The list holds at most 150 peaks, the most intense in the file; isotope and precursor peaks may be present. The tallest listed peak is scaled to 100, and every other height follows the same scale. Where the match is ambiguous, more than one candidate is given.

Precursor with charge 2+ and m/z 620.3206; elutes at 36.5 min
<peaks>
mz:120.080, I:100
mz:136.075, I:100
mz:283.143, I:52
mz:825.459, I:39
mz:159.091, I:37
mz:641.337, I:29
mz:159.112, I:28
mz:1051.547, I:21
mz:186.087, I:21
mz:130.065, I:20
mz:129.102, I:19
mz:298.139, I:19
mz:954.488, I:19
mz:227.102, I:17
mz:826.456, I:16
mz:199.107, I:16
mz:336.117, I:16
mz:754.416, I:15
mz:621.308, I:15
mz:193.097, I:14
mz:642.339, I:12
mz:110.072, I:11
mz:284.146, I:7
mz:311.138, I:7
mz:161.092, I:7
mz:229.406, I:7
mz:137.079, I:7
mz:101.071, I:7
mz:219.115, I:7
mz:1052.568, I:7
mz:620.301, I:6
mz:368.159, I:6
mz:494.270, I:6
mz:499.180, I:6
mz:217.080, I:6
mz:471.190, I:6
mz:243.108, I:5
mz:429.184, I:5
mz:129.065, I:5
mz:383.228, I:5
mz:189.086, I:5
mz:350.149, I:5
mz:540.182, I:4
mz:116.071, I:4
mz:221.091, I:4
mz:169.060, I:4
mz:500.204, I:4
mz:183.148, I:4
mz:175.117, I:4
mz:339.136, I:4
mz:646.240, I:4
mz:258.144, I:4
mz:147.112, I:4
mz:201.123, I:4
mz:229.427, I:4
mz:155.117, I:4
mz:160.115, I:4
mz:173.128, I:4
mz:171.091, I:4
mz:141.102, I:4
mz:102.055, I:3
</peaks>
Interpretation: STPEAIFATFR, very strong, 99%
Precursor mass error: -2.3 ppm
Matched intensity: 36%
Bonds covered: 7 of 10
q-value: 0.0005
Precursor neutral mass: 1238.627 Da
Assigned peaks:
* 175.12 = y1
* 494.27 = y4
* 641.34 = y5
* 754.42 = y6
* 825.46 = y7
* 954.49 = y8
* 1051.55 = y9
* 189.09 = b2
* 161.09 = a2
* 258.14 = a3
* 298.14 = PEA internal
* 102.06 = imm E
* 120.08 = imm F
* 642.34 = y5 isotope
* 826.46 = y7 isotope

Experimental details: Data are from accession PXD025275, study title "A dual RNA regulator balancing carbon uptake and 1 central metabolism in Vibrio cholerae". Species sampled: Vibrio cholerae O1 biovar El Tor str. N16961. Co-immunoprecipitation proteomics to identify proteins binding the small protein VcdP in Vibrio cholerae. Wild-type cells carrying an empty vector control or a SPA-tagged VcdP over-expression plasmid were pulled down with anti-FLAG antibody, in three replicates each. Recorded for this sample: material: cell lysate immunoprecipitate; genotype: wild type with empty vector control; treatment: anti-FLAG pull-down; medium: LB; time: mid-log phase. Cleaved with trypsin. Which instrument and fragmentation? Q Exactive Plus and HCD.